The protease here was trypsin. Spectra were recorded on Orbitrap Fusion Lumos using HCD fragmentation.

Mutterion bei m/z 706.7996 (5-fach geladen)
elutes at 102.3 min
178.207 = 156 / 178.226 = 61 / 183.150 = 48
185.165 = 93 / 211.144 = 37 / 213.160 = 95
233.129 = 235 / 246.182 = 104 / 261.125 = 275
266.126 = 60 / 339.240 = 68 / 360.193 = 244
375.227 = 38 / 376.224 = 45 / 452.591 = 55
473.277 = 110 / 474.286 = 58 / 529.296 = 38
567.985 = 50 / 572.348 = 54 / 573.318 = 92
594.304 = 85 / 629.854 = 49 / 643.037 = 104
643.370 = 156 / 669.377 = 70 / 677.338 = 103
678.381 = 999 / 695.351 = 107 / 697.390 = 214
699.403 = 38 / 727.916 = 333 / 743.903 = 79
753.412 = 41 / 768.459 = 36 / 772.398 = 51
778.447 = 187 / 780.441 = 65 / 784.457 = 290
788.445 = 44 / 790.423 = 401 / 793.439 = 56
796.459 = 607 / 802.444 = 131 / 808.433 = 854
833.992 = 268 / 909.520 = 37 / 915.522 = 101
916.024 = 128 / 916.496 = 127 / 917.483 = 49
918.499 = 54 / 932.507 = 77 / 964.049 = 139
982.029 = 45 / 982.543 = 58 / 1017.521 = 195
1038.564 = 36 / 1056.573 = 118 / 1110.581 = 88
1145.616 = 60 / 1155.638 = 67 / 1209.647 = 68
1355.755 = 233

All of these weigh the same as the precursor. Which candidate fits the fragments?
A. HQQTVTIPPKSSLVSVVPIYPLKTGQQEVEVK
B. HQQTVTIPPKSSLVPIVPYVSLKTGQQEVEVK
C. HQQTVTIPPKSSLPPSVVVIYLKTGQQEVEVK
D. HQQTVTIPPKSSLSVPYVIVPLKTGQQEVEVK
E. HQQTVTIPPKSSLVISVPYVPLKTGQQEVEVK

Best fit: D
The b and y ions that match come to 17 for A, 11 for B, 11 for C, 23 for D and 16 for E.

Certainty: secure
Explained peaks: 183.150 internal IP-CO, 185.165 internal VI-CO, 211.144 internal IP, 213.160 internal VI, 233.129 internal PY-CO, 246.182 y2, 261.125 internal PY, 266.126 b2, 339.240 internal PLK, 360.193 internal VPY, 375.227 y3, 376.224 internal YVI, 452.591 y12+++, 473.277 internal PYVI, 474.286 y4, 572.348 internal PYVIV, 573.318 y10++, 594.304 b5, 629.854 y11++, 643.037 y17+++, 643.370 y17+++ iso1, 669.377 y12-H2O++, 677.338 b6-H2O, 678.381 y12++, 695.351 b6, 727.916 y13++, 743.903 b14-H2O++, 780.441 a7, 784.457 y14++, 790.423 b7-H2O, 793.439 b15-H2O++, 802.444 b15++, 808.433 b7, 833.992 y15++, 915.522 y16++, 916.024 y16++ iso1, 932.507 b17++, 964.049 y17++, 982.029 b18++, 1017.521 y9, 1145.616 y10, 1355.755 y12